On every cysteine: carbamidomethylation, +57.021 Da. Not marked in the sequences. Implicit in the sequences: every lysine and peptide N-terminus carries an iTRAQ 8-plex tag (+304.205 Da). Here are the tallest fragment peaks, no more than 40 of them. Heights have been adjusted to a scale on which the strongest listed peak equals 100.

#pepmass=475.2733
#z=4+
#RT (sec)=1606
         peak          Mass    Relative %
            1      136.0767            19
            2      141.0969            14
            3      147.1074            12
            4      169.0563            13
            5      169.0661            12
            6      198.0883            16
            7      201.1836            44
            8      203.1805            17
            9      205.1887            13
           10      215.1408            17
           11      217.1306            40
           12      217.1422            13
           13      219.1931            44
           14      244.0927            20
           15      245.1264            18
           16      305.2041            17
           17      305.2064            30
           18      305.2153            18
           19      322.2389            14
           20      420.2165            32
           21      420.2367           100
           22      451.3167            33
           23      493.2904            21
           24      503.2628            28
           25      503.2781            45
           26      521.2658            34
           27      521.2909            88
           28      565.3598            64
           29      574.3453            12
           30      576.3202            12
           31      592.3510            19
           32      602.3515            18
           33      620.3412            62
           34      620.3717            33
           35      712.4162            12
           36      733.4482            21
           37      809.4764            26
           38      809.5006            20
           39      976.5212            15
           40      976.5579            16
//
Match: DTVLEGGIPFNK
Confidence: 99%
Not ruled out: -
Mods: only the fixed ones
Elemental formula: C72[13C]14H140N20[15N]2O25
Bond coverage: 8 of 11
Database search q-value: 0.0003
Observed mass: 1897.064 Da
Explained peaks: 217.1306 int(PF-CO), 244.0927 int(EGG), 245.1264 int(PF), 420.2367 b1, 451.3167 y1, 493.2904 a2, 503.2781 b2-H2O, 521.2909 b2, 565.3598 y2, 592.3510 a3, 602.3515 b3-H2O, 712.4162 y3, 733.4482 b4, 809.4764 y4, 976.5212 b7

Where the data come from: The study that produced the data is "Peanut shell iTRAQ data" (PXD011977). Organism(s): Arachis hypogaea. The sample: run type: fraction series; material: shell; extract: high-pH reversed-phase peptide fraction; itraq channels: mixed treatment conditions. Protein digestion was performed with trypsin. Mass spectrometer: TripleTOF 5600.